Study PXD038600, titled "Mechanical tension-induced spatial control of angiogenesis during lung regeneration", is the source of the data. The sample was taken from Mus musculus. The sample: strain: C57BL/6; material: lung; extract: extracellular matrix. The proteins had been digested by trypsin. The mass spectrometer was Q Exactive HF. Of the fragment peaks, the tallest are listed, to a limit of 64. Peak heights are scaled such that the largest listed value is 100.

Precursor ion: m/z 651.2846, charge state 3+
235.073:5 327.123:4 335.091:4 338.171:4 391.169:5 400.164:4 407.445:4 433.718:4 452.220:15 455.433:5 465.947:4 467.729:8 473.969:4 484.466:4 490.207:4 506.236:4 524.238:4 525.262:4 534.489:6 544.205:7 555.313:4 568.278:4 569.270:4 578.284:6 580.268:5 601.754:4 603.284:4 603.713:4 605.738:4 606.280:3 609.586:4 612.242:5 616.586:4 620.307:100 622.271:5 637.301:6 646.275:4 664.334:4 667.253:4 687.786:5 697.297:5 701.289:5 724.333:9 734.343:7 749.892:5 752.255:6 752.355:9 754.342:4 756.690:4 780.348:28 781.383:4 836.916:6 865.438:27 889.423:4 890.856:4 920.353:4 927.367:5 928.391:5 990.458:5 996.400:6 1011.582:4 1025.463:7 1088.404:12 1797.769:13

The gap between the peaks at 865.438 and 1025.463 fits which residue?
The interval measures 160.025 and matches cysteine (C) with carbamidomethylation, residue mass 160.031.

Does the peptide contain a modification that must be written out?
Yes. To be listed: carbamidomethylation on C10, oxidation on M11 and carbamidomethylation on C12.

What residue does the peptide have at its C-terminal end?
It is arginine (R).

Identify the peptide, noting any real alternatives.
* GPPASNVELC[Carbamidomethyl]M[Oxidation]C[Carbamidomethyl]PANYR (prob. 0.99)

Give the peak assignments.
y5 (620.307); y6 (780.348); b9 (865.438); y3 (452.220); y15 (1797.769); b8 (752.355); b8-H2O (734.343); b10 (1025.463); y8^2+ (544.205); y7 (927.367); y5-NH3 (603.284); y15-NH3^2+ (890.856); b6-H2O (506.236); b6 (524.238); b7-NH3 (606.280)